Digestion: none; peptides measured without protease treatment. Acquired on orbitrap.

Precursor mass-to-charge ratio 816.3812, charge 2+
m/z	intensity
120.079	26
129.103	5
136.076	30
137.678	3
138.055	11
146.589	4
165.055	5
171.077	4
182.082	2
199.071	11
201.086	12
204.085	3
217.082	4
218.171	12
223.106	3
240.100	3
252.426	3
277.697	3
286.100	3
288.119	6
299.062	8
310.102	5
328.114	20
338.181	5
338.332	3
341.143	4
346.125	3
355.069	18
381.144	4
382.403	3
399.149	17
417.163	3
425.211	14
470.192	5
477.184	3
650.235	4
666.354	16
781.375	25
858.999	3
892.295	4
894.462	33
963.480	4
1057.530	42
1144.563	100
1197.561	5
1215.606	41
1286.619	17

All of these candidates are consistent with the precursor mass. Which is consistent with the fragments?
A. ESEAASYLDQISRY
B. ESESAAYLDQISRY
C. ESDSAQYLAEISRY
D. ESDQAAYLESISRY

Option A. b and y ions that find a matching peak: 13 for A, 10 for B, 4 for C and 4 for D.

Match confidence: very strong
Peak assignments:
136.076 → imm Y
182.082 → y1+
199.071 → b2-H2O+
201.086 → internal EA
217.082 → b2+
288.119 → internal SEA
328.114 → b3-H2O+
338.181 → y2+
346.125 → b3+
399.149 → b4-H2O+
417.163 → b4+
425.211 → y3+
470.192 → b5-H2O+
666.354 → y5+
781.375 → y6+
894.462 → y7+
1057.530 → y8+
1144.563 → y9+
1215.606 → y10+
1286.619 → y11+